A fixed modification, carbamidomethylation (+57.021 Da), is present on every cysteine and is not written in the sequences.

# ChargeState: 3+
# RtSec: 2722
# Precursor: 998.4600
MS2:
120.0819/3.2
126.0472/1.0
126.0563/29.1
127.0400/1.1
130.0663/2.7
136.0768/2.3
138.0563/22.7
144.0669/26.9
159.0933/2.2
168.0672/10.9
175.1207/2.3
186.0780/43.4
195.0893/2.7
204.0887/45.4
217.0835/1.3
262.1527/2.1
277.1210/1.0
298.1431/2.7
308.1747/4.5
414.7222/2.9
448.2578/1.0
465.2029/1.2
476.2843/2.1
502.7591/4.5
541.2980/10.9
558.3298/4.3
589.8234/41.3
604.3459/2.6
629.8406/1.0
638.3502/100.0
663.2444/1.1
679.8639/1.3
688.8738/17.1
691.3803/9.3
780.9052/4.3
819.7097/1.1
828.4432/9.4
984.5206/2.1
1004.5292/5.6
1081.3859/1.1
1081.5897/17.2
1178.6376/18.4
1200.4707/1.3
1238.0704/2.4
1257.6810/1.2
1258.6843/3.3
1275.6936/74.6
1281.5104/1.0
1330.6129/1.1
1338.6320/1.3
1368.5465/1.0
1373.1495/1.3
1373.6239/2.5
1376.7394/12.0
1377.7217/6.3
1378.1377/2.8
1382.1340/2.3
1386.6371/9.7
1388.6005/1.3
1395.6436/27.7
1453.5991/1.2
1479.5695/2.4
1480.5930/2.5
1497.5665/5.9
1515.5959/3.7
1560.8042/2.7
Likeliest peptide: KDTVCEDM(ox)TFSTWTPPPGVHSQTLSR
Estimated confidence: strong, 85%
Formula: C128H197N35O44S2; Explained intensity: 52%; Measured neutral mass: 2992.358 Da; Order not shown by the fragments: K1-W13, P17-V19, T23-L24
Marked peaks:
120.0819	Imm-F
159.0933	Imm-W
175.1207	y_1
217.0835	DT internal
262.1527	y_2
414.7222	y_7 2+
448.2578	PPPGV internal
476.2843	y_4
541.2980	y_10 2+
589.8234	y_11 2+
604.3459	y_5
629.8406	y_12-NH3 2+
638.3502	y_12 2+
679.8639	y_13-H2O 2+
688.8738	y_13 2+
691.3803	y_6
828.4432	y_7
1081.5897	y_10
1178.6376	y_11
1257.6810	y_12-H2O
1275.6936	y_12
1376.7394	y_13

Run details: Species: Homo sapiens. For these spectra the fragmentation method was HCD.